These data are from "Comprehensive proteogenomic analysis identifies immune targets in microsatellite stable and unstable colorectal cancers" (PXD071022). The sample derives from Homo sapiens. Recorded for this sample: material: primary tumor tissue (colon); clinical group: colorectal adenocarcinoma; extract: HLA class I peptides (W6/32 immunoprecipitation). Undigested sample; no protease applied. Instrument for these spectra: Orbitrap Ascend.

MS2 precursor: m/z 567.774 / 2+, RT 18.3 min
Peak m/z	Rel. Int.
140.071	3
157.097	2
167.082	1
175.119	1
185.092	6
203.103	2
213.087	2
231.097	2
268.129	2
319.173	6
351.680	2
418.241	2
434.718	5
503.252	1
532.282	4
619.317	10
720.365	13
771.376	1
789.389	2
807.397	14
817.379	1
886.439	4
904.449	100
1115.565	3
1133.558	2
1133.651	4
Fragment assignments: 175.119 is y1, 319.173 is y3, 418.241 is y4, 532.282 is y5, 619.317 is y6, 720.365 is y7, 807.397 is y8, 904.449 is y9, 503.252 is y10^2+, 231.097 is b2, 351.680 is y7-H2O^2+, 789.389 is y8-H2O, 886.439 is y9-H2O, 213.087 is b2-H2O, 203.103 is a2, 157.097 is int. PS-CO, 167.082 is int. PS-H2O, 185.092 is int. PS
First choice: ETPSTSNVSGR
Match probability: 99%
Modified residues: none
Molecular formula: C44H75N15O20
Cleavages seen: 9 of 10
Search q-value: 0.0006
Protein: Retroelement silencing factor 1 (RESF1, Q9HCM1)